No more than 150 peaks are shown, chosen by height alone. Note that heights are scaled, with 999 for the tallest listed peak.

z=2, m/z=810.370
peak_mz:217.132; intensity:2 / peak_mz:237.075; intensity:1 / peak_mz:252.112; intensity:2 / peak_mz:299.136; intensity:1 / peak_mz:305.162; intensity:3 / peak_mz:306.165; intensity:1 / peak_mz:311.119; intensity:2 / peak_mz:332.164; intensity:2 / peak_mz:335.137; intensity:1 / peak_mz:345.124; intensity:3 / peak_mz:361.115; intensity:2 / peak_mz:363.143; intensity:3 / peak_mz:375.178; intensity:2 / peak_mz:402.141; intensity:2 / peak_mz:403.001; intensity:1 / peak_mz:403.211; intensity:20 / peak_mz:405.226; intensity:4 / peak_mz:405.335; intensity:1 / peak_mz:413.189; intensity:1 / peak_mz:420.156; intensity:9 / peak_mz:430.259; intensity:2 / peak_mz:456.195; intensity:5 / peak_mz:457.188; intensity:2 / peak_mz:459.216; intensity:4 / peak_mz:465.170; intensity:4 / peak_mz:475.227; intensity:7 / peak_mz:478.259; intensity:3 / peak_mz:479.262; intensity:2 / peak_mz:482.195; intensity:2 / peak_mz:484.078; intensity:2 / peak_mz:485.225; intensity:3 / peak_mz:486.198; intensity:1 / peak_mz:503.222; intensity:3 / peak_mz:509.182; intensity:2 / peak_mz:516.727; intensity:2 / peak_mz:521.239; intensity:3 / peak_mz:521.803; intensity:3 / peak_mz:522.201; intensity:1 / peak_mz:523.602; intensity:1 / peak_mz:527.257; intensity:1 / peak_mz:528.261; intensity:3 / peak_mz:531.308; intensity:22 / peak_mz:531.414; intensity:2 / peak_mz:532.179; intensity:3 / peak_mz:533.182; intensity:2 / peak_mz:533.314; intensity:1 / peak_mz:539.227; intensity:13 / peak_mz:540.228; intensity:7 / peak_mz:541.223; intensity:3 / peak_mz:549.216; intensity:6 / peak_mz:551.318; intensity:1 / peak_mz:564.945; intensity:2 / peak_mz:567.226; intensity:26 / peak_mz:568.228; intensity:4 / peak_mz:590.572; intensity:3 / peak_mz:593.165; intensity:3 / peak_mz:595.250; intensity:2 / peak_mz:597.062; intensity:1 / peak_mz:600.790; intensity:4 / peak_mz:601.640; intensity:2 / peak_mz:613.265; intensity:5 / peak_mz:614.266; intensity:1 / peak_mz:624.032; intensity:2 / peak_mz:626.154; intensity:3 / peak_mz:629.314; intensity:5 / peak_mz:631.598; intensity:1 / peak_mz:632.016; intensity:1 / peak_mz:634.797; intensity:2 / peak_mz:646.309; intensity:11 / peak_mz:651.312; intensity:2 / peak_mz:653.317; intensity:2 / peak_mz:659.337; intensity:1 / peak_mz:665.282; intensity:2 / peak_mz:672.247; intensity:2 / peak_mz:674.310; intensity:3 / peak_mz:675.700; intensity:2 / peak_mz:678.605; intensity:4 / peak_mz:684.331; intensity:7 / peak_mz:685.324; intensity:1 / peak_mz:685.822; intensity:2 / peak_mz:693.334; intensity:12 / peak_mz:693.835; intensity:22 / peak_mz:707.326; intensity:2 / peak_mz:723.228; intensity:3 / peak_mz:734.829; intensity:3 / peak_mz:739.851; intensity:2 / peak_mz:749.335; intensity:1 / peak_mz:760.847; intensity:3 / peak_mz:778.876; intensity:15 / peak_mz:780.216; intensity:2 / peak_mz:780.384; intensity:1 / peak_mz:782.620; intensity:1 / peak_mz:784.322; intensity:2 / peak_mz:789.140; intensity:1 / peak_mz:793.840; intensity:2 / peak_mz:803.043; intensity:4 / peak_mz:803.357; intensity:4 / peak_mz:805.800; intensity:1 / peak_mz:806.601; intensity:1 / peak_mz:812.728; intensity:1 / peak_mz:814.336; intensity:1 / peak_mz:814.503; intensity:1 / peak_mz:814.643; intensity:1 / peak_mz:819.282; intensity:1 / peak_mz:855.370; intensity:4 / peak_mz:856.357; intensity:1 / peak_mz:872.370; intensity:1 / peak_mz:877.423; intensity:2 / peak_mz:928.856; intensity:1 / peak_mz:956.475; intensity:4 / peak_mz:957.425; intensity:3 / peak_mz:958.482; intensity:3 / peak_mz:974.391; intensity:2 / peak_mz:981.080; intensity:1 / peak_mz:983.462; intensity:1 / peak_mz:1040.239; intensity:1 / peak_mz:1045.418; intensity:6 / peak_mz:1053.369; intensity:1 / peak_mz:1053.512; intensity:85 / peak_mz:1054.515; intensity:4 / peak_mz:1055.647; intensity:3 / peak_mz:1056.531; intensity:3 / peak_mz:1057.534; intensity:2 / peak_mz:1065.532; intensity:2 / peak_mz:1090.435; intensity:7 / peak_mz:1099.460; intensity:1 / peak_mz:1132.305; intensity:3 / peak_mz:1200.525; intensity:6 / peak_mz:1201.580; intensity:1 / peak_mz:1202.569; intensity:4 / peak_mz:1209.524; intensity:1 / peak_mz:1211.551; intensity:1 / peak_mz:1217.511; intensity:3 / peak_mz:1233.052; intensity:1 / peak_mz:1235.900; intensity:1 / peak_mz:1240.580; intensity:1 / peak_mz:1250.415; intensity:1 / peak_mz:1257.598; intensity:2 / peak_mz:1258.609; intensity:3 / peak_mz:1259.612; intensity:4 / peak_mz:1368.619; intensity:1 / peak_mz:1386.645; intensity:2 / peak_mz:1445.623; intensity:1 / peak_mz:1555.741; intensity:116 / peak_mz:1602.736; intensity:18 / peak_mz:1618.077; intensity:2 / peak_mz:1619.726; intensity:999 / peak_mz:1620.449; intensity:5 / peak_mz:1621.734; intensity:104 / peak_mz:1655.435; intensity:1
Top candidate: SM[+15.9949]QGFPFYDKPMR
Probability correct: 0.90
Modifications: oxidation on M2
Chemical formula: C73H106N18O20S2
Cleavages seen: 9 of 12
From protein: U1 small nuclear ribonucleoprotein A (SNRPA, P09012)
Species: Homo sapiens
Peak identities: y(3) (403.211); y(4) (531.308); y(7) (956.475); y(8) (1053.512); y(8)²⁺ (527.257); y(9)²⁺ (600.790); y(10) (1257.598); y(10)²⁺ (629.314); y(11)²⁺ (693.334); b(4) (420.156); b(5) (567.226); b(8) (974.391); b(10) (1217.511); b(12) (1445.623); y(10)-NH3 (1240.580); y(11)-NH3 (1368.619); y(11)-H2O²⁺ (684.331); b(3)-CH4SO (299.136); b(3)-H2O (345.124); b(4)-H2O (402.141); b(5)-CH4SO (503.222); b(5)-H2O (549.216); a(3) (335.137); a(5) (539.227); p (1619.726); a(5) 13C (540.228); b(5) 13C (568.228); y(8) 13C (1054.515)

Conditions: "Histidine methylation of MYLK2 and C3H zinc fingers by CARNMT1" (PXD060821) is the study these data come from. Species in the dataset: Caenorhabditis elegans and Homo sapiens. Sample details: strain: Flp-In T-REx 293 (HEK293-derived). Digestion was done with trypsin. Analysis was carried out on timsTOF Pro.